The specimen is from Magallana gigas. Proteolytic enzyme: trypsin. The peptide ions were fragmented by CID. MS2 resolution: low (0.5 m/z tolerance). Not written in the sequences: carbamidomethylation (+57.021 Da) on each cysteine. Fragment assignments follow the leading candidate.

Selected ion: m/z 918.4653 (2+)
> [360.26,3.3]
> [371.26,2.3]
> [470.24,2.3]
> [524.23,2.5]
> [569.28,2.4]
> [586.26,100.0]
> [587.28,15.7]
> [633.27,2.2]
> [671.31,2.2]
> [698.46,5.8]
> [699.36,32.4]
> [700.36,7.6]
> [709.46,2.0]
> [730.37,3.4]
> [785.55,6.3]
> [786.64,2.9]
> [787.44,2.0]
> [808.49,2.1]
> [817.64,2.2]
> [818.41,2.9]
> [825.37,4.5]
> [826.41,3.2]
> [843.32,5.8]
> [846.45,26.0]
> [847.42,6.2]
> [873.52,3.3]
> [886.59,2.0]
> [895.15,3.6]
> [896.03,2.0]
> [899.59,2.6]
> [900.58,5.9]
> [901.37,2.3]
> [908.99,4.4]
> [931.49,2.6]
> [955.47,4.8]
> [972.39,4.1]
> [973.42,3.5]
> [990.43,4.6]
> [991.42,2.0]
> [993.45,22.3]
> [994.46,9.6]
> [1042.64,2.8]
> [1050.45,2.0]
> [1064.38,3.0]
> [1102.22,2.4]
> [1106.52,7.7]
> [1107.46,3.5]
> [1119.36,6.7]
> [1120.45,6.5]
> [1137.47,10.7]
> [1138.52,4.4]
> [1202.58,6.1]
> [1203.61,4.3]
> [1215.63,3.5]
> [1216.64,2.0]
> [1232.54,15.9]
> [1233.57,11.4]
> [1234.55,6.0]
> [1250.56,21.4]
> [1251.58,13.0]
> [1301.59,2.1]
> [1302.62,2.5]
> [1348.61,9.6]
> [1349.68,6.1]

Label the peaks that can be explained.
360.26: y3+, 586.26: y5+, 699.36: y6+, 846.45: y7+, 993.45: y8+, 1106.52: y9+, 1348.61: y11+, 730.37: b7+, 843.32: b8+, 990.43: b9+, 1137.47: b10+, 1250.56: b11+, 569.28: y5-NH3+, 470.24: b5-H2O+, 825.37: b8-H2O+, 972.39: b9-H2O+, 1232.54: b11-H2O+, 587.28: y5+ M+1, 700.36: y6+ M+1, 847.42: y7+ M+1, 991.42: b9+ M+1, 994.46: y8+ M+1, 1107.46: y9+ M+1, 1138.52: b10+ M+1, 1251.58: b11+ M+1, 1349.68: y11+ M+1

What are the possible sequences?
- SDVSVNQLFFLPEQGR, 0.99

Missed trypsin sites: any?
None present.

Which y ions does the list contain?
y3, y5, y6, y7, y8, y9 and y11.